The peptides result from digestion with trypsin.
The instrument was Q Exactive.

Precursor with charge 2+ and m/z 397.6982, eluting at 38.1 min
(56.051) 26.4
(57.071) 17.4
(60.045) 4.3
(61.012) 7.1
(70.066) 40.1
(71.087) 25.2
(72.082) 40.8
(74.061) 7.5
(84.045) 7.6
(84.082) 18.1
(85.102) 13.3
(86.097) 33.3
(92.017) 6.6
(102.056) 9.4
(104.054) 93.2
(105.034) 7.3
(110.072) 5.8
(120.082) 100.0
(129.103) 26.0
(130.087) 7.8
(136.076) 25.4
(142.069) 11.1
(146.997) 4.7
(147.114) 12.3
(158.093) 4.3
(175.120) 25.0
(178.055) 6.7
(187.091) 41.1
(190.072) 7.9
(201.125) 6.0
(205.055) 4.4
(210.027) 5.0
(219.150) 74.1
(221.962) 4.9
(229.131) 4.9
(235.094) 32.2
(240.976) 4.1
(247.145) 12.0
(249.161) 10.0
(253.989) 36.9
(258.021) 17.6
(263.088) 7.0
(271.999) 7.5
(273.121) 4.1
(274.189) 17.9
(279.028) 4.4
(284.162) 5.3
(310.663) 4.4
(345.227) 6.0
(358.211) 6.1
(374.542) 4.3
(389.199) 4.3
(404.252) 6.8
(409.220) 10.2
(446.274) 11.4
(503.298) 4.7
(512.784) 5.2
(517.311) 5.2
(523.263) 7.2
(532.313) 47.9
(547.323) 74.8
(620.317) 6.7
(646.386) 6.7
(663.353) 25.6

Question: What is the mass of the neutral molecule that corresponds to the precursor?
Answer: 793.382 Da, where the mass equals 2 times (m/z − 1.00728).

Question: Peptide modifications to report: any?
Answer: No modifications to list.

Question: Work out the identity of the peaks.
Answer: {"147.114": "y1 +K", "404.252": "y4 +SGL", "532.313": "y6 +GA", "663.353": "y7 +M", "263.088": "b2 +MM", "129.103": "y1-H2O", "130.087": "y1-NH3", "235.094": "a2", "273.121": "internal GASG", "60.045": "Imm-S", "84.082": "Imm-K-NH3", "86.097": "Imm-L/I", "104.054": "Imm-M"}

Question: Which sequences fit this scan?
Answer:
1. MMGASGLK (confidence 98%)

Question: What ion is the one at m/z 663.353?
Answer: At m/z 663.353: y7, corresponding to the last 7 residues (MGASGLK), charge 1+.